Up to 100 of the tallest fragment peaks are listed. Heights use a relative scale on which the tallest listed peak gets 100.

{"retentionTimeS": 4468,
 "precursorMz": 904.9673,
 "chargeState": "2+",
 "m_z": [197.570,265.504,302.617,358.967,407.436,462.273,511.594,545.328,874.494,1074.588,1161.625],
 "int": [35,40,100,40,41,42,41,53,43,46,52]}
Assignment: SSTC(cam)VISSESIIDIGLK
Est. probability: 0.60
Other contenders: another sequence or form (0.40)
Identified fragments:
545.33	y(5)
1074.59	y(10)
1161.63	y(11)

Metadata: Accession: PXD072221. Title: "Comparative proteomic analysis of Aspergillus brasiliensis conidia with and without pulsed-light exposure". The sample derives from Aspergillus brasiliensis CBS 101740. Experimental condition: strain: CBS 101740; material: conidia; treatment: untreated control; dose: 0 J/cm2. Proteins were subjected to digestion with trypsin. What were the spectra measured on? Q Exactive HF.